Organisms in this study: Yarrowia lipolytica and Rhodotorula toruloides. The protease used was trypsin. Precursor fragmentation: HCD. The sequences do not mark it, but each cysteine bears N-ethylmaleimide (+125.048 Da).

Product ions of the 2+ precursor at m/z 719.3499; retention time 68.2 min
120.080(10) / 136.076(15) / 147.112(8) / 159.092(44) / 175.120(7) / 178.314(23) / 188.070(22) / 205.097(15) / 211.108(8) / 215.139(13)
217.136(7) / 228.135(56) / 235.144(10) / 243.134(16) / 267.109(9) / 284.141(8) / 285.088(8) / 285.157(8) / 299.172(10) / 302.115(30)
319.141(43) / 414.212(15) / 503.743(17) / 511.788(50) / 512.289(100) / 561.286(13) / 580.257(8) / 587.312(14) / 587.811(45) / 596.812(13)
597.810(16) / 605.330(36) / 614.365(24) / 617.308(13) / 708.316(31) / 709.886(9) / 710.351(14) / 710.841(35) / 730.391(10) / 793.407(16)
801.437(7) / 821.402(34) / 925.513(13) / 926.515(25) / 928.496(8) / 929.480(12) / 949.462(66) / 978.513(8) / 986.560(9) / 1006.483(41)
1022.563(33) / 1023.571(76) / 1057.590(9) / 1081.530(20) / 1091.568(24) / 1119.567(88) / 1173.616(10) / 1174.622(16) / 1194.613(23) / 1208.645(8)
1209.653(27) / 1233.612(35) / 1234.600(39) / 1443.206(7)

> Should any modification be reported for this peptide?
Negative.

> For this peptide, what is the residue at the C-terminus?
Tryptophan [W].

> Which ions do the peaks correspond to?
136.076 = immonium Y, 159.092 = immonium W, 205.097 = y1, 285.157 = internal GLN, 299.172 = internal IQG, 302.115 = y2-17, 319.141 = y2, 414.212 = y3-18, 503.743 = b8^2, 580.257 = b4, 617.308 = y5, 708.316 = b5, 710.351 = precursor-18^2, 710.841 = precursor-17^2, 730.391 = y6, 793.407 = a6, 821.402 = b6, 949.462 = b7, 1006.483 = b8, 1091.568 = a9, 1119.567 = b9, 1233.612 = b10

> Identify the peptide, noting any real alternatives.
MREYQIQGLNW (0.99)

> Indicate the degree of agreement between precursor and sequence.
Calculated m/z 719.3508 implies an error of -1.3 ppm.

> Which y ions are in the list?
y1, y2, y5 and y6.